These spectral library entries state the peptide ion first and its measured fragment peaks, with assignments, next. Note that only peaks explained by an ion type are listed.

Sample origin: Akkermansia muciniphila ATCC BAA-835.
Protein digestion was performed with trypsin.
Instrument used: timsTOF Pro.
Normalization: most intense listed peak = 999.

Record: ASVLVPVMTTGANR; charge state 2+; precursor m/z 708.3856
(240.135, 60)(b3-H2O+) (258.146, 75)(b3+) (300.192, 37)(int(SVL)) (343.233, 62)(a4+) (353.218, 38)(b4-H2O+) (371.228, 330)(b4+)
(399.257, 25)(int(SVLV)) (417.217, 14)(y4+) (442.301, 93)(a5+) (452.287, 86)(b5-H2O+) (470.296, 254)(b5+) (518.267, 10)(y5+)
(619.311, 45)(y6+) (750.351, 48)(y7+) (849.418, 28)(y8+) (946.472, 999)(y9+) (1045.543, 119)(y10+) (1158.622, 18)(y11+)
(1159.622, 21)(y11+ iso1) (1415.763, 31)(prec+)
Certainty: secure

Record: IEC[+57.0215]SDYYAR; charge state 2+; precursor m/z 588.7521
(403.165, 82)(b3+) (409.217, 69)(y3+) (572.283, 314)(y4+) (687.308, 171)(y5+) (774.338, 402)(y6+) (934.367, 999)(y7+)
(1063.412, 115)(y8+) (1176.502, 138)(prec+)
Certainty: secure

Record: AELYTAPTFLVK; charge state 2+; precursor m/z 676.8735
(201.086, 42)(b2+) (314.170, 523)(b3+) (346.172, 110)(int(PTF)) (438.759, 26)(y8++) (449.239, 43)(a4+) (459.257, 36)(int(PTFL))
(477.232, 191)(b4+) (506.334, 37)(y4+) (511.286, 45)(y9-H2O++) (558.327, 72)(int(PTFLV)) (560.267, 173)(b5-H2O+) (567.828, 116)(y10-H2O++)
(576.834, 56)(y10++) (578.278, 66)(b5+) (631.310, 135)(b6-H2O+) (632.349, 29)(y11-H2O++) (667.873, 46)(prec-H2O++) (668.376, 49)(prec-H2O++ iso1)
(704.430, 653)(y6+) (775.468, 607)(y7+) (876.514, 999)(y8+) (1039.576, 651)(y9+)
Certainty: secure

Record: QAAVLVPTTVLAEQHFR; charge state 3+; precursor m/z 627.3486
(213.161, 92)(int(VL)) (284.195, 142)(int(AVL)) (353.182, 199)(b4-NH3+) (370.203, 99)(b4+) (459.243, 75)(y3+) (465.283, 119)(b5-H2O+)
(500.279, 93)(y8++) (512.309, 127)(int(PTTVL)) (541.786, 62)(y9-H2O++) (564.349, 637)(b6-H2O+) (565.330, 88)(b6-NH3+) (582.358, 62)(b6+)
(587.301, 331)(y4+) (640.839, 113)(y11-H2O++) (641.338, 137)(y11-NH3++) (649.846, 999)(y11++) (699.380, 329)(y12++) (716.347, 501)(y5+)
(755.916, 116)(y13++) (762.439, 81)(b8-H2O+) (787.384, 735)(y6+) (863.496, 93)(b9-H2O+) (881.509, 92)(b9+) (900.467, 519)(y7+)
(999.547, 78)(y8+) (1100.581, 249)(y9+)
Certainty: secure